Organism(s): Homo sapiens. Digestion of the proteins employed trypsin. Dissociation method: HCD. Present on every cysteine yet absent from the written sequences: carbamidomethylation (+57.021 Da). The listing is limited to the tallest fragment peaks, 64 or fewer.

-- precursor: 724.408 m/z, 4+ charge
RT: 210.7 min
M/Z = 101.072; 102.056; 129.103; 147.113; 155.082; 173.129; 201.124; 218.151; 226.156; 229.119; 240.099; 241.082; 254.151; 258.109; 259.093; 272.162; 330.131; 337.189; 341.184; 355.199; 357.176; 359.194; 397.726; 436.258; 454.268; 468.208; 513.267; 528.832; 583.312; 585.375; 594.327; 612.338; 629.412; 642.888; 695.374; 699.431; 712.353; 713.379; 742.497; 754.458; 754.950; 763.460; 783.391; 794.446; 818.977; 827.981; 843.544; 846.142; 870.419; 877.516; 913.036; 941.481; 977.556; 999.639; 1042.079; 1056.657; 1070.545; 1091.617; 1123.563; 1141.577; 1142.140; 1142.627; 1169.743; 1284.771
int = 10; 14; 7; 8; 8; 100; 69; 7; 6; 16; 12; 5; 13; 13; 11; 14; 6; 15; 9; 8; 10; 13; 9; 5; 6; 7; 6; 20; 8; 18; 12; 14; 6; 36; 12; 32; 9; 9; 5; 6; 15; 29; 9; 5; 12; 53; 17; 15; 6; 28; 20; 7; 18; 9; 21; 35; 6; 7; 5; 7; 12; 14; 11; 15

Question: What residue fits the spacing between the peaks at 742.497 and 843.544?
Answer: Gap 101.047: threonine (T), residue mass 101.048.

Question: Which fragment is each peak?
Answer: 101.072 is Q immonium, 102.056 is E immonium, 129.103 is y1-18, 147.113 is y1, 155.082 is int(PG), 173.129 is a2, 201.124 is b2, 218.151 is y2, 229.119 is int(VE), 240.099 is int(EQ-18), 241.082 is int(EE-18), 254.151 is b3-18, 258.109 is int(EQ), 259.093 is int(EE), 272.162 is b3, 330.131 is int(EEA), 341.184 is b4-18, 355.199 is int(VASP), 357.176 is int(VEQ), 359.194 is b4, 454.268 is int(PGVTV), 513.267 is b6, 528.832 is y11^2, 583.312 is int(PGVTVE), 585.375 is y12^2, 594.327 is b7-18, 612.338 is b7, 629.412 is y6, 642.888 is y13^2, 695.374 is b8-18, 699.431 is y14^2, 742.497 is y7, 754.458 is y15-18^2, 754.950 is y15-17^2, 763.460 is y15^2, 794.446 is b9-18, 818.977 is y16-18^2, 827.981 is y16^2, 843.544 is y8, 846.142 is y25^3, 877.516 is y17^2, 913.036 is y18^2, 977.556 is y19^2, 999.639 is y10, 1042.079 is y20^2, 1056.657 is y11, 1070.545 is b11, 1091.617 is y21^2, 1123.563 is b12-18, 1141.577 is b12, 1142.140 is y22^2, 1169.743 is y12, 1284.771 is y13

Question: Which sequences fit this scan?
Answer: TVASPGVTVEEAVEQIDIGGVTLLRAAAK (99%)

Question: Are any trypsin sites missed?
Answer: Total missed: 1 (after R25).

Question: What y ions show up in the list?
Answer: y1, y2, y6, y7, y8, y10, y11, y12, y13, y14, y15, y16, y17, y18, y19, y20, y21, y22 and y25.